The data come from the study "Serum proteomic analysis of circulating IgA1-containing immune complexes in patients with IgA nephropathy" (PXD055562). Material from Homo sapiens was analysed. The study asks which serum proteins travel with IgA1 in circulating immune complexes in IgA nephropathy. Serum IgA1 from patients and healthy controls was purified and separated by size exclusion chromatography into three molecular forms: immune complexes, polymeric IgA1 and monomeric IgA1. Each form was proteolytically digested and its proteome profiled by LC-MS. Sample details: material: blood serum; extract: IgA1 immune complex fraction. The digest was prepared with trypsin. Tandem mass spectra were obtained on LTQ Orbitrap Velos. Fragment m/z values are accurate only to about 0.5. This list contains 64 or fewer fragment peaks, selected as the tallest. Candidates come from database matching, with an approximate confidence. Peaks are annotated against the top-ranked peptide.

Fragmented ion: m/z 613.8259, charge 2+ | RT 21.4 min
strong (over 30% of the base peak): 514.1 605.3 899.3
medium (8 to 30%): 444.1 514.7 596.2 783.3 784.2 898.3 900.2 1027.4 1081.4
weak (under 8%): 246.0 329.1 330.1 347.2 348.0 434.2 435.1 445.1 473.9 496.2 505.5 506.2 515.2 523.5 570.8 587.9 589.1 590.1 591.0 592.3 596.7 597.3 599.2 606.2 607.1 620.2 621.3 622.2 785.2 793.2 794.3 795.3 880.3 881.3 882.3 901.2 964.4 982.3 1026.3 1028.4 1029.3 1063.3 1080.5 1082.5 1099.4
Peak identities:
514.1,y8++
898.3,y7
444.1,b4
783.3,y6
434.2,y4
620.2,y5
881.3,y7-NH3
1026.3,y8
607.1,b5
793.2,b6
882.3,y7-NH3 M+1
1080.5,b9
Proposed sequence: SLKDYWSTVK (high)
Formula: C57H87N13O17
Error: +2.4 ppm
Intensity explained: 36%
Cleavages seen: 6 of 9
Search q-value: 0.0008
Taxon: Homo sapiens
Specificity: one end was not made by the enzyme
Order not shown by the fragments: S1-L2, S7-V9